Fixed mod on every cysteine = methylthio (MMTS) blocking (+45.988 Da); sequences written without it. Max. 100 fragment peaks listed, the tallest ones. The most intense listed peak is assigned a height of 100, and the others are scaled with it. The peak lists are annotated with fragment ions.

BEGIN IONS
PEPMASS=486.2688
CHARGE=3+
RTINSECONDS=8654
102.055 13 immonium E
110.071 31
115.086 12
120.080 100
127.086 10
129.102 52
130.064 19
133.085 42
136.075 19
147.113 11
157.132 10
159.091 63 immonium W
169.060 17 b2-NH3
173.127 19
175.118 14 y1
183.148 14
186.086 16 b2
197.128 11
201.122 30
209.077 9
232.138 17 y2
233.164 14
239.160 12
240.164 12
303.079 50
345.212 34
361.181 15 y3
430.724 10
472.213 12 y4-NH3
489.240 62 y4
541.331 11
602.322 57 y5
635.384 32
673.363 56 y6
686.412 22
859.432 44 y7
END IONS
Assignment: GQSLIVWAIQEGR
Confidence: almost certain
Other possibilities: none
Monoisotopic mass: 1455.7834 Da
Backbone bonds with an ion: 8 of 12
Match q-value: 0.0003
Source protein: Glutamate synthase [NADH] (GLT1, Q12680)
Taxon: Saccharomyces cerevisiae
Neutral mass: 1455.785 Da
Order taken from the database: G1-Q2, S3-V6

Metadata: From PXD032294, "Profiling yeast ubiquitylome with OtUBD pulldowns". The sample is from Saccharomyces cerevisiae. The study tests an affinity resin built from a high-affinity ubiquitin-binding domain (OtUBD) for enriching ubiquitylated proteins from budding yeast lysates. One experiment compares OtUBD resin with a control resin under native and denaturing lysis. A second compares OtUBD-enriched ubiquitylomes of wild-type yeast with E3 ligase deletion strains (bre1Δ, pib1Δ) by label-free quantitation. Recorded for this sample: material: whole cell lysate, affinity pulldown eluate; medium: YPD; time: mid-exponential phase. The peptides come from proteins digested with trypsin. Mass spectrometer used: Q Exactive.